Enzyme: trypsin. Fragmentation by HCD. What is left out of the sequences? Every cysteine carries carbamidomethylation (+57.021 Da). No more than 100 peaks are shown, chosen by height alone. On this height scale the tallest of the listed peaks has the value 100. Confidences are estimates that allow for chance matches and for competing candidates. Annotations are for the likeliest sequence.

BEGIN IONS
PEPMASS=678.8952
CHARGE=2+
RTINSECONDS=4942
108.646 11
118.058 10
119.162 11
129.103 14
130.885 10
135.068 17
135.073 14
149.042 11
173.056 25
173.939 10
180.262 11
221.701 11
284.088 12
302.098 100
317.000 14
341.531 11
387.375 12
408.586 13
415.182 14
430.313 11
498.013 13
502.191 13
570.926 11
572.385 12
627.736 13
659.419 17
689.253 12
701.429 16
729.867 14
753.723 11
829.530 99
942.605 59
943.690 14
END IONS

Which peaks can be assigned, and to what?
y1-H2O = 129.103 | b2 = 173.056 | b3-H2O = 284.088 | b3 = 302.098 | b4 = 415.182 | y5 = 572.385 | y6 = 659.419 | y8 = 829.530 | y9 = 942.605

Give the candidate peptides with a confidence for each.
{"DGEIIGLSGRVLK": "99%"}

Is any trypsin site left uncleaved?
1 altogether: after R10.

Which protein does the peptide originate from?
Tripeptidyl-peptidase 2 (Tpp2, Q64514), residues 86 to 98; it is shared, with other genes numbering 2.

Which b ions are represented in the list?
b2, b3 and b4.

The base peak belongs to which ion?
m/z 302.098: b3, the first 3 residues (DGE), charge 1+.